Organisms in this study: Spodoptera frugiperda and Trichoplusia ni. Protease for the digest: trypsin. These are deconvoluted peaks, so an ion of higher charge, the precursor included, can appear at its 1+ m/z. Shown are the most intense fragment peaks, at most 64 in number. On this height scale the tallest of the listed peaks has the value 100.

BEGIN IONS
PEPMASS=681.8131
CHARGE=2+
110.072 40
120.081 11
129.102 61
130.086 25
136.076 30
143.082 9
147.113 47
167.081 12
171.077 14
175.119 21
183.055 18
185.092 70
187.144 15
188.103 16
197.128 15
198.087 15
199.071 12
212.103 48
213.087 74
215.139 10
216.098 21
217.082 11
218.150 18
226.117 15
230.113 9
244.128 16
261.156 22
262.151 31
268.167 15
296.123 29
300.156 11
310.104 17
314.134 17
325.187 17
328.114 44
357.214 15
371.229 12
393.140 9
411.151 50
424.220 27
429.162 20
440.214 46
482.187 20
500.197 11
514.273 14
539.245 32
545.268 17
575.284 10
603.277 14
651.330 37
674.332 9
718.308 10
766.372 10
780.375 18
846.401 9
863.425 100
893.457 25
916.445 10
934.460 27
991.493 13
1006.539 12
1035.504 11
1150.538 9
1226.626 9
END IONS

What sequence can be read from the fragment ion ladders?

A precursor at m/z 681.8131 with charge 2+ means a neutral mass of 1361.612 Da.

y series, reading in from the C-terminus, initial value water plus a proton (19.018):
y1 147.113: +128.095 = K
y2 261.156: +114.043 = N
y3 424.220: +163.064 = Y
y4 539.245: +115.025 = D
y6 766.372: +227.127 = perhaps A + R, or L/I + N, or Q + V (order unknown)
y7 863.425: +97.053 = P
y8 934.460: +71.035 = A
y9 1035.504: +101.044 = T
y10 1150.538: +115.034 = D
Whole peptide (MH+) minus the last y ion: 212.08 = perhaps D + P (order unknown)

Reading the b ions from the N-terminus, with a proton (1.007) as the start:
b2 213.087: +212.080 = perhaps D + P (order unknown)
b3 328.114: +115.027 = D
b4 429.162: +101.048 = T
b5 500.197: +71.035 = A

That gives [gap 212.080]DTAP[gap 227.127]DYNK; these steps do not settle the rest.

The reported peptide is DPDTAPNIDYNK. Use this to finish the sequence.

- DP: calculated 212.080, observed 212.080
- NI: calculated 227.127, observed 227.127
Peptide mass: 1361.610 Da (calculated).

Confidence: secure
Marked peaks: 129.102 is y1-H2O, 130.086 is y1-NH3, 136.076 is imm. Y, 147.113 is y1, 185.092 is a2, 199.071 is int. DT-H2O, 212.103 is int. PN, 213.087 is b2, 217.082 is int. DT, 244.128 is y2-NH3, 261.156 is y2, 296.123 is int. PDT-H2O, 310.104 is b3-H2O, 314.134 is int. PDT, 325.187 is int. PNI, 328.114 is b3, 393.140 is int. DYN, 411.151 is b4-H2O, 424.220 is y3, 429.162 is b4, 440.214 is int. PNID, 482.187 is b5-H2O, 500.197 is b5, 539.245 is y4, 603.277 is int. PNIDY, 766.372 is y6, 846.401 is y7-NH3, 863.425 is y7, 916.445 is y8-H2O, 934.460 is y8, 1035.504 is y9, 1150.538 is y10